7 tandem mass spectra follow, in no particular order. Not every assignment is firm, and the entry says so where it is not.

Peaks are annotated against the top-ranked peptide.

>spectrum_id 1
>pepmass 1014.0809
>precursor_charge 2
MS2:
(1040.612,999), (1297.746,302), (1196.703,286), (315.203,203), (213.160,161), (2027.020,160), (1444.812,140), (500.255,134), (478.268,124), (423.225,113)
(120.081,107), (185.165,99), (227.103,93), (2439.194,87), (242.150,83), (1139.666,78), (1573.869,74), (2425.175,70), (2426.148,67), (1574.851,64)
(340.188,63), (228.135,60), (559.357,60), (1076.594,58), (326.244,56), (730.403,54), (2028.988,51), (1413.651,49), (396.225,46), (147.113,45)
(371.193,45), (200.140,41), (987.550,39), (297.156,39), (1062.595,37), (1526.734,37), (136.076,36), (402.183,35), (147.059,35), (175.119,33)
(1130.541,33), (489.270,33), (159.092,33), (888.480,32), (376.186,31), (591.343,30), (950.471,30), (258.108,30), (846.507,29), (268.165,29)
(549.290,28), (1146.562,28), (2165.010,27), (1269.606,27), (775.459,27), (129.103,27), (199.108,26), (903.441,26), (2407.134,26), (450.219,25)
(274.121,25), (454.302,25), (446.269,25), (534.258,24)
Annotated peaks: none
Leading candidate: not identified

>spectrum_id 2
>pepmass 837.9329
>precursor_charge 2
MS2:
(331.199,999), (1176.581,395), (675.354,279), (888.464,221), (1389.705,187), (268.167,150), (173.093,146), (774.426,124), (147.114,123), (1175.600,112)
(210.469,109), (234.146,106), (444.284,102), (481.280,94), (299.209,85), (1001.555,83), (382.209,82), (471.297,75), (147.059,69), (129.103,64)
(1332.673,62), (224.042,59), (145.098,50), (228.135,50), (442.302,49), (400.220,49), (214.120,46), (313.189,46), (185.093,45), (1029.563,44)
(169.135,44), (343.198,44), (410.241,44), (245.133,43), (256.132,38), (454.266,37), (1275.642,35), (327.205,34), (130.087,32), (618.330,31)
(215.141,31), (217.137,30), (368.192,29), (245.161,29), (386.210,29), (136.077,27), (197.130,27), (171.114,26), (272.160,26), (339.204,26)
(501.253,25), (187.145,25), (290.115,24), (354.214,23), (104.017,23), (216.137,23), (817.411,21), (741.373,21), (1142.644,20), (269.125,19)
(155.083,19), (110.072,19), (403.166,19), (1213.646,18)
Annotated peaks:
147.114,y1
234.146,y2
331.199,y3
444.284,y4
618.330,y5
675.354,y6
774.426,y7
1176.581,y10
1275.642,y11
1332.673,y12
1389.705,y13
173.093,b2
343.198,b4
400.220,b5
129.103,y1-H2O
130.087,y1-NH3
216.137,y2-H2O
313.189,y3-H2O
155.083,b2-H2O
268.167,b3-H2O
382.209,b5-H2O
481.280,b6-H2O
145.098,a2
171.114,LG internal
185.093,PS internal
187.145,TL-CO internal
197.130,TL-H2O internal
214.120,GGV internal
215.141,TL internal
228.135,LGG internal
272.160,TLG internal
327.205,LGGV internal
403.166,C[+71.0371]LN[+0.9840] internal
Leading candidate: ATLGGVC[+71.0371]LN[+0.9840]VGC[+71.0371]IPSK
Estimated confidence: long shot

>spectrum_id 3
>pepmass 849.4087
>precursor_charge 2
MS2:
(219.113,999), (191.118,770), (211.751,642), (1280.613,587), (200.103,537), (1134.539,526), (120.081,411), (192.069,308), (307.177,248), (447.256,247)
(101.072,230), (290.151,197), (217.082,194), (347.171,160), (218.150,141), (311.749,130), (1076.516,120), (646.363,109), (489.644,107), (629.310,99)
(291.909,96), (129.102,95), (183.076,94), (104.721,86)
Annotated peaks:
218.150,y2
447.256,y4
1076.516,y10
1280.613,y12
219.113,b2
290.151,b3
129.102,y1-H2O
191.118,a2
200.103,AQ internal
347.171,FAQ internal
101.072,immonium Q
120.081,immonium F
Leading candidate: AFAQFGSDLDQATQAK
Estimated confidence: very likely
Error: -1.7 ppm
Species: Bacillus subtilis
Cleavage: one end was not made by the enzyme
Order taken from the database: A1-F2, F5-G6, S7-A12, T13-Q14, A15-K16

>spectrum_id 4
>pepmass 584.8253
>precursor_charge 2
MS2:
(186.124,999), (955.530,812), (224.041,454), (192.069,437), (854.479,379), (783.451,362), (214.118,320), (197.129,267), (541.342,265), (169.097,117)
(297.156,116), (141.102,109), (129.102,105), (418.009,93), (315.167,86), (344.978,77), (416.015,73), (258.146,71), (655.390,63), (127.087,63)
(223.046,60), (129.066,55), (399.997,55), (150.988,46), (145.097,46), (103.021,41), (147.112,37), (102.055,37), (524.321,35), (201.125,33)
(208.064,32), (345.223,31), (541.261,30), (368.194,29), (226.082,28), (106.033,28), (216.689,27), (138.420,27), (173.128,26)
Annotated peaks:
345.223,y3
541.342,y5
655.390,y6
783.451,y8
854.479,y9
955.530,y10
214.118,b2
315.167,b3
524.321,y5-NH3
297.156,b3-H2O
368.194,b4-H2O
186.124,a2
129.066,AG internal
173.128,VT-CO internal
197.129,PV internal
201.125,VT internal
Leading candidate: NVTAGANPVGVR[Methyl]
Estimated confidence: very likely
Error: +0.0 ppm
Order taken from the database: N1-V2, G5-A6, P8-V9, G10-R12

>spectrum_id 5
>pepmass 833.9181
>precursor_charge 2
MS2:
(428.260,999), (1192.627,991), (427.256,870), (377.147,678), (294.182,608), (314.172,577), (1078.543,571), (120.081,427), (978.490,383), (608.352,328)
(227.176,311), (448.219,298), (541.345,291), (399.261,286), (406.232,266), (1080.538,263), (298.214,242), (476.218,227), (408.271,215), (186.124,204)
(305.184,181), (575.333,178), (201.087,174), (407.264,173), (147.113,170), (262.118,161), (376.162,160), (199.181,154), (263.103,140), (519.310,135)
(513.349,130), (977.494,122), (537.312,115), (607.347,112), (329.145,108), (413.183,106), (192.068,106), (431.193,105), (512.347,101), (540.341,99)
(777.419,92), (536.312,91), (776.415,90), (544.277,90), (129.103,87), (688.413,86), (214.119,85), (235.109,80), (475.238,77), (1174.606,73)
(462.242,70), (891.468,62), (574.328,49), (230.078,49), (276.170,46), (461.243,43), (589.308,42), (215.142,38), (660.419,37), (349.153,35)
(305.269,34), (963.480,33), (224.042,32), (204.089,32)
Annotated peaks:
147.113,y1
305.184,y3
406.232,y4
519.310,y5
776.415,y8
977.494,y10
1078.543,y11
263.103,b2
377.147,b3
476.218,b4
129.103,y1-H2O
1174.606,y12-NH3
235.109,a2
349.153,a3
448.219,a4
314.172,AEI internal
329.145,N[Deamidated]NV internal
120.081,immonium F
Leading candidate: FN[Deamidated]NVLTSNGAEITGTK
Estimated confidence: toss-up
Alternative assignments: FNN[Deamidated]VLTSNGAEITGTK - long shot
Species: Bacillus subtilis

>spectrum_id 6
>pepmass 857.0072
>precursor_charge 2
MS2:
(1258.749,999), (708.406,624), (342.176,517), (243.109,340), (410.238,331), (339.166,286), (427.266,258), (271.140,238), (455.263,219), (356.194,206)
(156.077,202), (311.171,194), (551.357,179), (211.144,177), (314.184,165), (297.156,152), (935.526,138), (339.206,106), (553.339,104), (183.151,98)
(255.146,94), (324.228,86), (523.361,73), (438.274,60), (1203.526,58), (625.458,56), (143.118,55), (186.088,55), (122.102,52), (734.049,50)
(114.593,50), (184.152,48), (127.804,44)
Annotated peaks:
156.077,y1
255.146,y2
708.406,y7
935.526,y9
271.140,b3
342.176,b4
455.263,b5
1258.749,b13
314.184,a4
427.266,a5
183.151,LP-CO internal
186.088,NA internal
211.144,LP internal
243.109,GNA internal
324.228,LPL internal
356.194,GNAL internal
438.274,PLIN internal
551.357,PLINI internal
553.339,PVGTVV internal
Leading candidate: VGNALPLINIPVGTVVH
Estimated confidence: near certain
Error: +0.8 ppm
Species: Bacillus subtilis
Cleavage: one end was not made by the enzyme
Order taken from the database: V1-N3, P6-I8, N9-I10, P11-G13, T14-V15

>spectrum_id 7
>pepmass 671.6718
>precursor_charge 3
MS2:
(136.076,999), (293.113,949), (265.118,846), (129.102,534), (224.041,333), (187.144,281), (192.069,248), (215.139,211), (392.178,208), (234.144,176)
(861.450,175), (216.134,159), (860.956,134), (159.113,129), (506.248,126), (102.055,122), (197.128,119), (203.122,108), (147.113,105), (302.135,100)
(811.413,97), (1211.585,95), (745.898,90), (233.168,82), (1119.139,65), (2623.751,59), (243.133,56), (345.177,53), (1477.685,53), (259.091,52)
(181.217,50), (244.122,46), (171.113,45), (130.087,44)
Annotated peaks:
147.113,y1
234.144,y2
506.248,y4
745.898,y12^2
811.413,y13^2
860.956,y14^2
293.113,b2
392.178,b3
129.102,y1-H2O
130.087,y1-NH3
216.134,y2-H2O
345.177,y3-H2O
302.135,y5-H2O^2
265.118,a2
259.091,DE[Methyl] internal
102.055,immonium E
136.076,immonium Y
861.450,y14^2 M+1
Leading candidate: YEVMYIIRPNIDE[Methyl]ESK
Estimated confidence: long shot

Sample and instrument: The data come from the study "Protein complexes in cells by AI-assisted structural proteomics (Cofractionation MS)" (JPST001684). organism=Bacillus subtilis subsp. subtilis str. 168. Proteolysis was carried out with trypsin. Tandem mass spectra were obtained on Q Exactive.